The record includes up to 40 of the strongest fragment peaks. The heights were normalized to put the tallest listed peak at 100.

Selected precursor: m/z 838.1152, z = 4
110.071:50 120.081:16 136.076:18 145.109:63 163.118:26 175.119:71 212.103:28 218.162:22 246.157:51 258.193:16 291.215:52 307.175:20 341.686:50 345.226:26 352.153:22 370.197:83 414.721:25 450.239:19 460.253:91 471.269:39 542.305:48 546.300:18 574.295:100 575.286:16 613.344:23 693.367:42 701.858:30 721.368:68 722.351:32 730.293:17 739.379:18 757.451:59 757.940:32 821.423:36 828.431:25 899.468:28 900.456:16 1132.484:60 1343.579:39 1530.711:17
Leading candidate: (itraq4)-TPGAAASGAAAASEDGSC(cam)GC(cam)LPNPGTFEEC(cam)HR (confidence 0.90)
Monoisotopic mass: 3348.4316 Da | Error: +0.0 ppm | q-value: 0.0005 | Protein match: Mitochondrial import receptor subunit TOM40 homolog (Tomm40, Q9QYA2) | Taxon: Mus musculus | Precursor neutral mass: 3348.432 Da | Residues the ladder does not order: P2-A4, S7-A9, A11-L21, P22-N23, P24-F27, E28-H31
Peak identities: y1 at 175.119, tag ion at 145.109, y9 at 1132.484, b1 at 246.157, imm. H at 110.071, b5 at 542.305, b4 at 471.269, y11 at 1343.579, b10 at 899.468, b9 at 828.431, b6 at 613.344, a1 at 218.162, b8-H2O at 739.379, y5 at 730.293, imm. F at 120.081

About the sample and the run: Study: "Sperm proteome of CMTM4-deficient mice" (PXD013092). This one is from Mus musculus. Recorded for this sample: material: sperm; itraq mix: Cmtm4 knockout and wild type. Digest: trypsin. The spectra were recorded on Q Exactive.